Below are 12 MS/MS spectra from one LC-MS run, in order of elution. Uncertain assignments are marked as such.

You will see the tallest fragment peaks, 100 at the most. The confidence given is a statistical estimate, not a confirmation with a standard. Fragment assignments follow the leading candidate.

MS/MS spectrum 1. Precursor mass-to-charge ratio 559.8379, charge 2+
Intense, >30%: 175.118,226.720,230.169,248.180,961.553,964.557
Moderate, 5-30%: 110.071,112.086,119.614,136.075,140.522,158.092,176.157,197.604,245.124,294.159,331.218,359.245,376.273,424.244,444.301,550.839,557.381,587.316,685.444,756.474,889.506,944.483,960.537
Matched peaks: 175.118 is y1, 331.218 is b1, 444.301 is b2, 557.381 is b3, 685.444 is b4, 756.474 is b5, 158.092 is y1-NH3, 245.124 is y2-NH3, 550.839 is parent-H2O++, 112.086 is immonium R-NH3, 230.169 is cleaved tag
Top candidate: [TMT6plex]-TILQATSR (95%)
Precursor mass error: -4.1 ppm

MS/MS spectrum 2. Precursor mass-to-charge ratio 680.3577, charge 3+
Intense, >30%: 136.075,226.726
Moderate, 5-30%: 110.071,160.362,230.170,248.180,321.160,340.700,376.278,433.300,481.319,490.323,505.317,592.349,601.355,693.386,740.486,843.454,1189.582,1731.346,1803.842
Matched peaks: 376.278 is y1, 505.317 is y2, 592.349 is y3, 340.700 is b4++, 843.454 is b5, 110.071 is immonium H, 136.075 is immonium Y, 230.170 is cleaved tag
Top candidate: [TMT6plex]-HLAEYITSSDTSEK[TMT6plex] (90%)
Precursor mass error: -5.5 ppm

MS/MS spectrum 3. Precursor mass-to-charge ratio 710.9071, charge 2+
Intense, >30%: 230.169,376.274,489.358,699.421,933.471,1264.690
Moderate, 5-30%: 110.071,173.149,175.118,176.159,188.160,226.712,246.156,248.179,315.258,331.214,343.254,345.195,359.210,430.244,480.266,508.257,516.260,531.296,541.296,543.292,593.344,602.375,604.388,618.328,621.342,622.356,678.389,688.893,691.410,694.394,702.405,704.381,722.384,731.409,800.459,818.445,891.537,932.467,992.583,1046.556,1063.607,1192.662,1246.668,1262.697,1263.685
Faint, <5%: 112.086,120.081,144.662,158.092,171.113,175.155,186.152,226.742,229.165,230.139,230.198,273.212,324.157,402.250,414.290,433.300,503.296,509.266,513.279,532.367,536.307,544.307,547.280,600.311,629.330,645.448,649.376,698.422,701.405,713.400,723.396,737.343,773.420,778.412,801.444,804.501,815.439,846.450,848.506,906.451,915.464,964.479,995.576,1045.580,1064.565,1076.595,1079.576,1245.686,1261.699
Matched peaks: 376.274 is y1, 602.375 is y3, 699.421 is y4, 800.459 is y5, 1076.595 is y7, 345.195 is b1, 508.257 is b2, 621.342 is b3, 722.384 is b4, 704.381 is b4-H2O, 801.444 is b5-H2O, 480.266 is a2, 593.344 is a3, 694.394 is a4, 702.405 is parent-NH3++, 324.157 is internal-PPE, 230.169 is cleaved tag, 509.266 is b2 M+1, 622.356 is b3 M+1, 723.396 is b4 M+1
Top candidate: [TMT6plex]-DYLTPPEK[TMT6plex] (90%)
Precursor mass error: -1.3 ppm
Protein's organism: Arabidopsis thaliana

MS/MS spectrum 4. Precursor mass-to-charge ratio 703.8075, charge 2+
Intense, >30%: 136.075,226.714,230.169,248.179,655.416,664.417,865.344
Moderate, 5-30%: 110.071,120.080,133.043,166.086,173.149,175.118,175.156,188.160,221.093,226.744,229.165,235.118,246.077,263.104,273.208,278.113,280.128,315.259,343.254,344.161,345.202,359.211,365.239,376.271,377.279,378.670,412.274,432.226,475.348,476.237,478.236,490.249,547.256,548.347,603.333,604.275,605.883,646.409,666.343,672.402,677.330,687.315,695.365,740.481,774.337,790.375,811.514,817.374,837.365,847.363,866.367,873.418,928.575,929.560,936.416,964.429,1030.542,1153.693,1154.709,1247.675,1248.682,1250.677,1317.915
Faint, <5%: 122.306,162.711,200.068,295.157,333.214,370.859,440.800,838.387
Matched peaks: 166.086 is y1, 280.128 is y2, 432.226 is b2, 547.256 is b3, 604.275 is b4, 865.344 is b6, 964.429 is b7, 263.104 is y2-NH3, 687.315 is b5-H2O, 837.365 is a6, 936.416 is a7, 120.080 is immonium F, 133.043 is immonium C(cam), 136.075 is immonium Y, 230.169 is cleaved tag
Top candidate: [TMT6plex]-SDDGTC[Carbamidomethyl]VYNF (95%)
Precursor mass error: -1.3 ppm
Protein's organism: Arabidopsis thaliana

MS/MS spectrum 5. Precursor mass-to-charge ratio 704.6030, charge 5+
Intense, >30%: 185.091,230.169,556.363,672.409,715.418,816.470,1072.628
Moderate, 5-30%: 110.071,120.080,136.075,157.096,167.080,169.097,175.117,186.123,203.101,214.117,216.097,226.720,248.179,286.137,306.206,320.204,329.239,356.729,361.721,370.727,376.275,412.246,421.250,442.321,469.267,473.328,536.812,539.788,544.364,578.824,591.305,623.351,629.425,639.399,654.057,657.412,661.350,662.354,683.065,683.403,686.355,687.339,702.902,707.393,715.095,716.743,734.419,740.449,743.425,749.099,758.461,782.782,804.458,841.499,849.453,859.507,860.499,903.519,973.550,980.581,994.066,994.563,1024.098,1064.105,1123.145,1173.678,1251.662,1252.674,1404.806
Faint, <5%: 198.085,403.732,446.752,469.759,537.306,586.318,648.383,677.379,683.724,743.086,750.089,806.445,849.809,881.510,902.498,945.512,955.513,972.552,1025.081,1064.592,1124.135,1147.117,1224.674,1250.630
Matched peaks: no ion series assigned
Top candidate: none found

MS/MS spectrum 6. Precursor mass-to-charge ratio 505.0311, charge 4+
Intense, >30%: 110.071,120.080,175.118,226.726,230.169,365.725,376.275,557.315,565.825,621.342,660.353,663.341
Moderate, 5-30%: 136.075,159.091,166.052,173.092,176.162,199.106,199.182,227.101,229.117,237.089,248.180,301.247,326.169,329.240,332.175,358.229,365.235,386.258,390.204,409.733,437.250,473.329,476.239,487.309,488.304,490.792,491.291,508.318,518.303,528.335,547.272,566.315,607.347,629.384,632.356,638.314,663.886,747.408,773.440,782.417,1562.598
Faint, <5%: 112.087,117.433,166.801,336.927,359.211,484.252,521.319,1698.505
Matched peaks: 175.118 is y1, 437.250 is y3, 663.341 is y5, 332.175 is y5++, 329.240 is b1, 557.315 is b8++, 621.342 is b9++, 490.792 is b7-H2O++, 491.291 is b7-NH3++, 782.417 is b12-NH3++, 301.247 is a1, 326.169 is internal-PEV, 112.087 is immonium R-NH3, 136.075 is immonium Y, 230.169 is cleaved tag
Top candidate: [TMT6plex]-VLTRPMADQLPEVYR (90%)
Precursor mass error: -3.8 ppm

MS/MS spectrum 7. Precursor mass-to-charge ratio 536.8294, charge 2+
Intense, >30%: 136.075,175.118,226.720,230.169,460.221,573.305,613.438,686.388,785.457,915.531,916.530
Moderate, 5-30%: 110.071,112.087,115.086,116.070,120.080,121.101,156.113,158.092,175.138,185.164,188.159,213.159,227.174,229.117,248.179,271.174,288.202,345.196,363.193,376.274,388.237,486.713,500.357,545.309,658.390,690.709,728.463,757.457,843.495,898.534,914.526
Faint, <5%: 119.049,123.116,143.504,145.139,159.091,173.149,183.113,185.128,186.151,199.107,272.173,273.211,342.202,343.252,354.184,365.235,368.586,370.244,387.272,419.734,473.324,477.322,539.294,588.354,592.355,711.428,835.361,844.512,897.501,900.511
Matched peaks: 175.118 is y1, 288.202 is y2, 387.272 is y3, 500.357 is y4, 613.438 is y5, 728.463 is y6, 345.196 is b1, 460.221 is b2, 573.305 is b3, 686.388 is b4, 785.457 is b5, 898.534 is b6, 158.092 is y1-NH3, 271.174 is y2-NH3, 370.244 is y3-NH3, 545.309 is a3, 658.390 is a4, 757.457 is a5, 185.164 is internal-LV-CO, 213.159 is internal-LV, 227.174 is internal-LL, 229.117 is internal-DL, 342.202 is internal-DLL, 112.087 is immonium R-NH3, 230.169 is cleaved tag, 272.173 is y2-NH3 M+1
Top candidate: [TMT6plex]-DDLLVIR (90%)
Precursor mass error: -4.5 ppm

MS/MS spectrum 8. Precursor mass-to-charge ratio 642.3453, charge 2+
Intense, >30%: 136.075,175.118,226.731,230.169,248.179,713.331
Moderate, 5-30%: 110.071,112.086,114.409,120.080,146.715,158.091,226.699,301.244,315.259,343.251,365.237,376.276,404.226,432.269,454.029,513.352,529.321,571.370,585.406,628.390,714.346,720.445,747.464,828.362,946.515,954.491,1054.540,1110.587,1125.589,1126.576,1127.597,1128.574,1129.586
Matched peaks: 175.118 is y1, 713.331 is y6, 828.362 is y7, 343.251 is b1, 571.370 is b3, 628.390 is b4, 946.515 is b7, 158.091 is y1-NH3, 315.259 is a1, 112.086 is immonium R-NH3, 120.080 is immonium F, 136.075 is immonium Y, 230.169 is cleaved tag, 714.346 is y6 M+1
Top candidate: [TMT6plex]-LIDGFGNYR (90%)
Precursor mass error: -8.7 ppm

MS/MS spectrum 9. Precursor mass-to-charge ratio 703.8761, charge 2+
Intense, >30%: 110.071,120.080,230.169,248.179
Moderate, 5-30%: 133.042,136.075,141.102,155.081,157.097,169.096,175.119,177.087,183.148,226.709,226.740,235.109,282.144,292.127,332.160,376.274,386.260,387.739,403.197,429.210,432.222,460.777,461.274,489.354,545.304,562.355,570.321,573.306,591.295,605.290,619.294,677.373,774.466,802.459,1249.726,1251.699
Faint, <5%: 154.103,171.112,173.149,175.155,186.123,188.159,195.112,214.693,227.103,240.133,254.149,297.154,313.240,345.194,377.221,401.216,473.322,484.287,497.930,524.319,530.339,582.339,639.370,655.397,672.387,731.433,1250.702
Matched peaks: no ion series assigned
Top candidate: none found

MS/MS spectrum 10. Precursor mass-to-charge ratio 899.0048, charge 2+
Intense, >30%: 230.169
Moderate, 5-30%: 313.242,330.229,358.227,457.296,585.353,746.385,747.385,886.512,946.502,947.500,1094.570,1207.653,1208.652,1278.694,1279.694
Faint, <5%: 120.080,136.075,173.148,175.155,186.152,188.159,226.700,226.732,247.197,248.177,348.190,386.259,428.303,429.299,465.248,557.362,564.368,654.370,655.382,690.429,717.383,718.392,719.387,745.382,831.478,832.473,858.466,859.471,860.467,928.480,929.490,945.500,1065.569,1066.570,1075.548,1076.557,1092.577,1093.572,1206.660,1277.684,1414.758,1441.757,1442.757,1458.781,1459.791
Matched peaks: no ion series assigned
Top candidate: no peptide assigned

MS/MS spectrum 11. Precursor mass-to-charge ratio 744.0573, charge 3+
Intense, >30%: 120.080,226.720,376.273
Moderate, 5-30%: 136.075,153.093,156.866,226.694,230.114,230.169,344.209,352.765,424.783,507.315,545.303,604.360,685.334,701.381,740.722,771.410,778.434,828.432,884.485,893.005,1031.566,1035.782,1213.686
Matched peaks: 376.273 is y1, 507.315 is y2, 828.432 is y5, 545.303 is b3, 771.410 is b5, 884.485 is b6, 1031.566 is b7, 120.080 is immonium F, 230.169 is cleaved tag
Top candidate: [TMT6plex]-EVSPEIFLEESSFMK[TMT6plex] (95%)
Precursor mass error: -6.4 ppm

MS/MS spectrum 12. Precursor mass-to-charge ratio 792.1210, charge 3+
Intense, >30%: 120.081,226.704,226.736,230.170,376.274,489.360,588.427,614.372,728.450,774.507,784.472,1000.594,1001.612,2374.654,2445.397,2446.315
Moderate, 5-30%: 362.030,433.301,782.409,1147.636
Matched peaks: 376.274 is y1, 489.360 is y2, 588.427 is y3, 774.507 is y4, 1000.594 is y6, 614.372 is b4, 784.472 is b6, 1147.636 is b9, 120.081 is immonium F, 230.170 is cleaved tag, 1001.612 is y6 M+1
Top candidate: [TMT6plex]-ISPSLGTFDLNPEWVIK[TMT6plex] (90%)
Precursor mass error: +2.6 ppm

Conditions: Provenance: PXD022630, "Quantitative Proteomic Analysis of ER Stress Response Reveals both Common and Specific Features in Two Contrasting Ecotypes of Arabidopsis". Sample from Arabidopsis thaliana. Sample details: material: whole seedlings. The digest was prepared with trypsin. The instrument was Q Exactive, and the fragmentation method was HCD.